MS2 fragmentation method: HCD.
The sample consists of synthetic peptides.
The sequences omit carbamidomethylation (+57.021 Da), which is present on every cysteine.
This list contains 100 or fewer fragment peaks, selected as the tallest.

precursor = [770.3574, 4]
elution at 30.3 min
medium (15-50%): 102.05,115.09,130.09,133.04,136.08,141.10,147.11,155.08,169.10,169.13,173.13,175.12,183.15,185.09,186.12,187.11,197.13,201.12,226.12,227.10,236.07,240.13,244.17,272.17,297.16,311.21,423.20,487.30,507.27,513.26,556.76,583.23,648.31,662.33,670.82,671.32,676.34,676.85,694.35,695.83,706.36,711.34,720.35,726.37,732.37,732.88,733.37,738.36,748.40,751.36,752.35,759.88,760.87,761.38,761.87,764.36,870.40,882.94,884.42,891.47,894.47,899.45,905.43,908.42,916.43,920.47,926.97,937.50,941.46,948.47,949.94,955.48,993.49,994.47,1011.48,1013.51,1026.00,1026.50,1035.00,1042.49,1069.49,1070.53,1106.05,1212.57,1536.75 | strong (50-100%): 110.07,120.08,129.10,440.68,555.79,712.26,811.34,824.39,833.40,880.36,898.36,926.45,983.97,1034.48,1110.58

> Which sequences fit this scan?
HGDLCEVSLTDSVEPVQGETREGSPHDK
Estimated probability: 0.99

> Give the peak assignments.
147.11 → y1 +K
1026.50 → y9
1212.57 → y11 +GE
670.82 → y12++ +Q
720.35 → y13++ +V
1536.75 → y14 +P
833.40 → y15++ +E
882.94 → y16++ +V
926.45 → y17++ +S
983.97 → y18++ +D
1034.48 → y19++ +T
423.20 → b4
583.23 → b5 +C
712.26 → b6 +E
811.34 → b7 +V
898.36 → b8 +S
556.76 → b10++ +LT
129.10 → y1-H2O
130.09 → y1-NH3
908.42 → y8-NH3
711.34 → y13-H2O++
759.88 → y14-H2O++
824.39 → y15-H2O++
880.36 → b8-H2O
440.68 → b8-H2O++
102.05 → Imm-E
110.07 → Imm-H
133.04 → Imm-C(cam)
671.32 → y12++ iso1

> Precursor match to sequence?
Calculated m/z 770.3572 implies an error of +0.3 ppm.